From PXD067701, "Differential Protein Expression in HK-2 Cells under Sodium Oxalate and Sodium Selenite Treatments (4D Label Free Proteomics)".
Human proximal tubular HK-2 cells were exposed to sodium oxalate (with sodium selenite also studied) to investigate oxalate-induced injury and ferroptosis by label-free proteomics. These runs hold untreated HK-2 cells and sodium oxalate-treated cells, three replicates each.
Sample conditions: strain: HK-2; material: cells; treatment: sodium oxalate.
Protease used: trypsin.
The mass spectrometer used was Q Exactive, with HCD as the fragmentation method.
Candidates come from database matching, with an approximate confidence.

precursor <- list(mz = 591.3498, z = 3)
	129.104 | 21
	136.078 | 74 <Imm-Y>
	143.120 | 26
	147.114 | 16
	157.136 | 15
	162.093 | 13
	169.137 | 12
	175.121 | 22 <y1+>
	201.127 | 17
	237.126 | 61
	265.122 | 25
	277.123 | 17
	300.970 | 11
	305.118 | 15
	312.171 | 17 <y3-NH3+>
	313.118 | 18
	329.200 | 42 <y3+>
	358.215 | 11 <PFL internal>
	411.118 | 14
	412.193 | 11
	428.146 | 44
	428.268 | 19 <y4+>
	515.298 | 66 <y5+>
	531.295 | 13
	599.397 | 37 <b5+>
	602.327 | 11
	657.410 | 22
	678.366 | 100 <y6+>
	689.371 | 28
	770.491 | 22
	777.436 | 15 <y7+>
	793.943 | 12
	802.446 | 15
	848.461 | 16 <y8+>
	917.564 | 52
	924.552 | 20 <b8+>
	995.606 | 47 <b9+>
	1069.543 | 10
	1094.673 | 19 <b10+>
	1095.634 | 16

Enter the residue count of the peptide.
Its length is 16 residues.

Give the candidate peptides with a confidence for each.
KPFLLPVEAVYSVPGR (99%)